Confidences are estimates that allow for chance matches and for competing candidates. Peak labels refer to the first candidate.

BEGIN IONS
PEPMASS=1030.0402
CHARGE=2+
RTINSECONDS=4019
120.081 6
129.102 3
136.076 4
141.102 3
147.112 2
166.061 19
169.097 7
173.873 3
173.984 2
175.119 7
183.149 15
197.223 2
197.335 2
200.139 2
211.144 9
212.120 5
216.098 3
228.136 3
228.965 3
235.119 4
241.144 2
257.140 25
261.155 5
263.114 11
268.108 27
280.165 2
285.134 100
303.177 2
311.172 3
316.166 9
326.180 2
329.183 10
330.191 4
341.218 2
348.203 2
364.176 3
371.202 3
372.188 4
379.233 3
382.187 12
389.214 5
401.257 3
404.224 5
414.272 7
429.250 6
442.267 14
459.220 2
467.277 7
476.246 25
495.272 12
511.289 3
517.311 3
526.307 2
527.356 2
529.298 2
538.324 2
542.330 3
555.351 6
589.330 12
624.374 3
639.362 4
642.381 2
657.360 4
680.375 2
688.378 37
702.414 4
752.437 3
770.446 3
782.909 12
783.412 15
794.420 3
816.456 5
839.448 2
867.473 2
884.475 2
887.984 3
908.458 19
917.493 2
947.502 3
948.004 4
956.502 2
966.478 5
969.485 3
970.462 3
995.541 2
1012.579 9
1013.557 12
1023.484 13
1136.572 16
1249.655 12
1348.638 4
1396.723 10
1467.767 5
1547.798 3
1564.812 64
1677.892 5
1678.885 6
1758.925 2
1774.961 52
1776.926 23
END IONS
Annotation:
175.119,y1
303.177,y2
404.224,y3
517.311,y4
680.375,y5
794.420,y6
908.458,y7
1023.484,y8
1136.572,y9
1249.655,y10
1396.723,y11
1467.767,y12
1564.812,y13
782.909,y13++
1677.892,y14
839.448,y14++
1774.961,y15
887.984,y15++
956.502,y16++
285.134,b2
382.187,b3
495.272,b4
1547.798,y13-NH3
947.502,y16-H2O++
948.004,y16-NH3++
364.176,b3-H2O
257.140,a2
467.277,a4
141.102,internal-PA-CO
169.097,internal-PA
183.149,internal-PL-CO
211.144,internal-PL
235.119,internal-HP
316.166,internal-PAF
348.203,internal-HPL
379.233,internal-PLPA
429.250,internal-LPAF
542.330,internal-PAFLL
657.360,internal-PAFLLD
120.081,immonium F
136.076,immonium Y
783.412,y13++ 13C
1678.885,y14 13C
Putative peptide: FHPLPAFLLDNNYLTQR (near certain, 99%)
Modifications: none | Molecular formula: C97H143N25O25 | Precursor mass error: -1.4 ppm | Cleavages seen: 16 of 16 | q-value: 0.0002 | Neutral mass: 2058.066 Da | Stretches of unproven order: none

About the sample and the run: Recorded for this sample: organism: Metallosphaera javensis and Candidatus Micrarchaeota ARM-1; material: whole cells; treatment: co-culture with symbiont ARM-1. Proteolytic enzyme: trypsin. Fragment spectra were generated by HCD and measured on Orbitrap Exploris 480.